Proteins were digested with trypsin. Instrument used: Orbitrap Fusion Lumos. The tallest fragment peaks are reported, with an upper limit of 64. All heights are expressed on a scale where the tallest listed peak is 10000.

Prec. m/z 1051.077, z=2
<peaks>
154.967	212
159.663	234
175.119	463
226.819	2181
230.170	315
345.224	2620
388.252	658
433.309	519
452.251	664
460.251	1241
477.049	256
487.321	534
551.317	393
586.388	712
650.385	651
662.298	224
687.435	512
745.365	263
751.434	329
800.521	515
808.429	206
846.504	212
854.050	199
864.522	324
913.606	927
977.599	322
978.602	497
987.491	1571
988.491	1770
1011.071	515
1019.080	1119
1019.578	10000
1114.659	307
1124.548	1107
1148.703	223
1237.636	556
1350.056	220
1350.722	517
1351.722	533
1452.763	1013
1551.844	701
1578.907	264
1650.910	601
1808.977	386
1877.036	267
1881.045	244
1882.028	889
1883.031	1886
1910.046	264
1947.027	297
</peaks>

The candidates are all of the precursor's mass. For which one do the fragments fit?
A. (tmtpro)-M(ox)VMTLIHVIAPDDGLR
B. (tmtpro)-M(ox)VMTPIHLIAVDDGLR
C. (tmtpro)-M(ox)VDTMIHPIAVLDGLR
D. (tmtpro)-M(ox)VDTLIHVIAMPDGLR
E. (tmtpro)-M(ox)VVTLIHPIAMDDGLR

It's E: (tmtpro)-M(ox)VVTLIHPIAMDDGLR. Matched ions (b and y): 5 for A, 5 for B, 5 for C, 5 for D and 14 for E.

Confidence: secure
Peak annotations: 175.119 [y1], 345.224 [y3], 452.251 [b1], 460.251 [y4], 487.321 [b2-CH4SO], 551.317 [b2], 586.388 [b3-CH4SO], 650.385 [b3], 687.435 [b4-CH4SO], 751.434 [b4], 800.521 [b5-CH4SO], 846.504 [b5-H2O], 864.522 [b5], 913.606 [b6-CH4SO], 977.599 [b6], 987.491 [y9], 988.491 [y9 iso1], 1019.080 [precursor-CH4SO++], 1114.659 [b7], 1124.548 [y10], 1237.636 [y11], 1350.722 [y12], 1351.722 [y12 iso1]